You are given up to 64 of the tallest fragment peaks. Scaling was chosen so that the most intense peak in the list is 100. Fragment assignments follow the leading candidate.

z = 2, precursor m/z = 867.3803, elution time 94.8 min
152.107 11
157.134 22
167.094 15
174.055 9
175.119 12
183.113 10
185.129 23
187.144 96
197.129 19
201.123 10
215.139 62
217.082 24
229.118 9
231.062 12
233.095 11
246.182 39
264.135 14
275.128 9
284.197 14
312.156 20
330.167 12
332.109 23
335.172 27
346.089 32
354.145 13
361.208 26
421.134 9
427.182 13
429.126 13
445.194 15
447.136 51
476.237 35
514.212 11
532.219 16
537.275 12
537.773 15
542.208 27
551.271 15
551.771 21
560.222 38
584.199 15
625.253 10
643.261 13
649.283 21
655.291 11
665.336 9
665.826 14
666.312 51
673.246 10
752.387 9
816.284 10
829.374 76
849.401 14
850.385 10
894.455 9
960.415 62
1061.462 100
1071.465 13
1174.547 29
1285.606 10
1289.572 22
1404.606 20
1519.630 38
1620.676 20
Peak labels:
y2 +VK	246.182
y3 +D	361.208
y4 +D	476.237
y5 +W[Trp->Kynurenin]	666.312
y6 +Y	829.374
y7 +M	960.415
y8 +T	1061.462
y9 +L	1174.547
y10 +D	1289.572
y11 +D	1404.606
y12 +D	1519.630
y13 +T	1620.676
b2 +IT	215.139
b3 +D	330.167
b4 +D	445.194
b5 +D	560.222
y5-17	649.283
b2-18	197.129
b3-18	312.156
b4-18	427.182
b5-18	542.208
b6-18	655.291
a2	187.144
internal-DL-28	201.123
internal-TD	217.082
internal-DL	229.118
internal-DD	231.062
internal-TM	233.095
internal-TDD	332.109
internal-DDD	346.089
internal-YW[Trp->Kynurenin]	354.145
internal-W[Trp->Kynurenin]DD	421.134
internal-TDDD	447.136
internal-YW[Trp->Kynurenin]DD	584.199
Plausible peptides:
1. ITDDDLTMYW[Trp->Kynurenin]DDVK: 0.90
Precursor mass error: -2.4 ppm
Bond coverage: 12 of 13
Observed mass: 1732.746 Da
Residues whose order the peaks leave open: V13-K14

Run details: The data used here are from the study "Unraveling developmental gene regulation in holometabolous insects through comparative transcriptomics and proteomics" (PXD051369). In terms of species, the sample is from Bombyx mori. The sample: material: whole animal; time: egg, freshly laid (white); stage: egg. Protein digestion was performed with trypsin. Mass spectrometer Orbitrap Exploris 480, fragmentation HCD.